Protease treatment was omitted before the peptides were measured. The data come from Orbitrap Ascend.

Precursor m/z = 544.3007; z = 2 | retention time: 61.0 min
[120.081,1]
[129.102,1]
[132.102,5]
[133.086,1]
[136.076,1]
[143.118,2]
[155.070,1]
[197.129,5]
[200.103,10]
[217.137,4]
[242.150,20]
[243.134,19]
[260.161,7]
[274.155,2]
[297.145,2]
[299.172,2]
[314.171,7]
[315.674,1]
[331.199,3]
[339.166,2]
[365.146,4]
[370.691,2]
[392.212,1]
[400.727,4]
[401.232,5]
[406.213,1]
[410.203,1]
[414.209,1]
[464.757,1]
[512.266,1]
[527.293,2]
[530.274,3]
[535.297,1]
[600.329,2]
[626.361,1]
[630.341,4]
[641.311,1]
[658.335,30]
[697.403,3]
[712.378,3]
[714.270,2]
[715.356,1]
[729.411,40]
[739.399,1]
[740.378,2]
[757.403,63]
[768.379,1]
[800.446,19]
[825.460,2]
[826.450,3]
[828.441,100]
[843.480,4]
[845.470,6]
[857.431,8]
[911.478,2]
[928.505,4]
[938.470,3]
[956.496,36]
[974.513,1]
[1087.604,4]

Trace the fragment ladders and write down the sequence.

The neutral mass of the precursor (m/z 544.3007, 2+) is 1086.587 Da.

y series, C-terminal end first, starting from the mass of water plus a proton (19.018):
y1 132.102: +113.084 = L/I
y2 260.161: +128.059 = Q
y3 331.199: +71.038 = A
Subtract the last y ion from the whole peptide (MH+): 756.40 = a gap, not read here

Reading from the N-terminal end, the b series starts at a proton (1.007):
b(n) 401.232: +400.225 = a gap, not read here
b(n) 530.274: +129.042 = E
b(n) 658.335: +128.061 = Q
b(n) 757.403: +99.068 = V
b(n) 828.441: +71.038 = A
b(n) 956.496: +128.055 = Q
The last b ion falls 113.09 short of MH+ minus water, which corresponds to L/I

These singly charged ions give only part of the sequence: <400.225>EQVAQL. Mass does not tell L from I, so L stands for either.

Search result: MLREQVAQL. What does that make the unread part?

MLR weighs 400.226, for the gap of 400.225.
Total: 1086.586 Da calculated, 1086.587 Da from the precursor.

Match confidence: 0.99
Assigned peaks: y1+ 132.102, int AQ 200.103, a2+ 217.137, y2-H2O+ 242.150, y2-NH3+ 243.134, y2+ 260.161, int QVA 299.172, y3-NH3+ 314.171, y3+ 331.199, b6-NH3++ 370.691, b3+ 401.232, b7-NH3++ 406.213, int REQ 414.209, b4-H2O+ 512.266, int LREQ 527.293, b4+ 530.274, precursor-H2O++ 535.297, a5+ 630.341, b5-NH3+ 641.311, b5+ 658.335, a6+ 729.411, b6-H2O+ 739.399, b6-NH3+ 740.378, b6+ 757.403, a7+ 800.446, y7-H2O+ 825.460, y7-NH3+ 826.450, b7+ 828.441, a8+ 928.505, b8+ 956.496